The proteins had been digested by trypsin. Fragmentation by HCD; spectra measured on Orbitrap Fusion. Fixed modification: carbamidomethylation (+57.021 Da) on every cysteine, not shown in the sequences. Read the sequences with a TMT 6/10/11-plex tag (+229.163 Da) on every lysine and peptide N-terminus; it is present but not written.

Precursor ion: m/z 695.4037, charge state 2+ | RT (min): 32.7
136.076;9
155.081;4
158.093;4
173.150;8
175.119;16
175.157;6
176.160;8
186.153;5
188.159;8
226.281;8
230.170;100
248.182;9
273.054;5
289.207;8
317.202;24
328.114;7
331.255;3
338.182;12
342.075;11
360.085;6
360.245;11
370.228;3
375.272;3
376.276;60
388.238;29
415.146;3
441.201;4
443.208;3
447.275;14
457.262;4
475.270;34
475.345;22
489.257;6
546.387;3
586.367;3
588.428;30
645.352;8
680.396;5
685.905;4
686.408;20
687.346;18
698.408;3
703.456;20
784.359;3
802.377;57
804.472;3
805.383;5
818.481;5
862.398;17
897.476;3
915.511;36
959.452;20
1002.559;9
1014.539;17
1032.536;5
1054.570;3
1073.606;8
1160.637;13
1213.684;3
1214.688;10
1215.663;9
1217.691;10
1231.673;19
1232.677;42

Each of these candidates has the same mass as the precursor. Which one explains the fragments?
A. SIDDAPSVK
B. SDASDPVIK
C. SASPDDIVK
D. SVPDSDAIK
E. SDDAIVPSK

The answer is SASPDDIVK, option C. Ion types: b and y; matched: 5 for A, 6 for B, 13 for C, 4 for D and 4 for E.

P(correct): 99%
Assigned peaks: 230.170 [tag ion] | 289.207 [a1] | 317.202 [b1] | 328.114 [internal PDD] | 360.245 [a2] | 370.228 [b2-H2O] | 376.276 [y1] | 388.238 [b2] | 415.146 [internal SPDD] | 441.201 [internal PDDI] | 447.275 [a3] | 457.262 [b3-H2O] | 475.270 [b3] | 475.345 [y2] | 588.428 [y3] | 686.408 [precursor-H2O²⁺] | 687.346 [b5] | 703.456 [y4] | 784.359 [b6-H2O] | 802.377 [b6] | 818.481 [y5] | 1002.559 [y7] | 1014.539 [b8] | 1073.606 [y8]